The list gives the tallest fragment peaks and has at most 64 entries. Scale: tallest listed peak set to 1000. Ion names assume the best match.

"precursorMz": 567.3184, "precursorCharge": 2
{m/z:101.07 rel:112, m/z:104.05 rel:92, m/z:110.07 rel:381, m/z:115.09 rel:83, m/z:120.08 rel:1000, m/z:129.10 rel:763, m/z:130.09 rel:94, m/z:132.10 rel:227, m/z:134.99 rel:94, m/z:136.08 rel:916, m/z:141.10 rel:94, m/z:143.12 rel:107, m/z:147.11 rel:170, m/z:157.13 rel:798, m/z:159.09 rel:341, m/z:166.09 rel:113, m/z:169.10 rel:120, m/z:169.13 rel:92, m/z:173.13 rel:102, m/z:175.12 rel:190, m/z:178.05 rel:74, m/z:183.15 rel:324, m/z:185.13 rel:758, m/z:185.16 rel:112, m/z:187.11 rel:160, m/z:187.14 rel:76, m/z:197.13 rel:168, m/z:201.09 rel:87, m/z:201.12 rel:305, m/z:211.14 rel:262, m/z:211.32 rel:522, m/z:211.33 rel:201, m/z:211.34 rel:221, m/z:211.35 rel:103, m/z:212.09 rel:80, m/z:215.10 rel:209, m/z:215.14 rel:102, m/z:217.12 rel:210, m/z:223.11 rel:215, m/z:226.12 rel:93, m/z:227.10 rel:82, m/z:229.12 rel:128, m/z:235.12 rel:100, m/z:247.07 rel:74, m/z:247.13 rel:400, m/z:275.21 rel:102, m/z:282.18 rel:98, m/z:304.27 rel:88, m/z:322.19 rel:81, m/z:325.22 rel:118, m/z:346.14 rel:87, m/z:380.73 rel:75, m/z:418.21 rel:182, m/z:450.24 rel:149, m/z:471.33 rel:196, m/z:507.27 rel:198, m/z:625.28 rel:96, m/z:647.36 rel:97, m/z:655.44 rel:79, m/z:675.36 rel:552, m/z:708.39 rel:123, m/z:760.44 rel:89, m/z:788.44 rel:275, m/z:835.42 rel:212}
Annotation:
157.13,a(2)
185.13,b(2)
675.36,b(8)
247.13,y(2)
110.07,imm(H)
788.44,b(9)
132.10,y(1)
507.27,b(6)
450.24,b(5)
229.12,y(2)-H2O
282.18,internal PAL
647.36,a(8)
226.12,internal AGP
760.44,a(9)
322.19,b(3)
Proposed peptides: {"IAHGAGPALVDL": "confident, 99%"}
Error: -1.6 ppm
Bonds covered: 8 of 11
Cleavage: one end was not made by the enzyme
Residues whose order the peaks leave open: I1-A2, G4-A5, P7-A8

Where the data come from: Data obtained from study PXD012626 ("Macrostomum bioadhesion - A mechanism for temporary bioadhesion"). The specimen is from Macrostomum lignano. Sample details: strain: DV1. The digesting enzyme was trypsin. Acquisition: HCD on Q Exactive.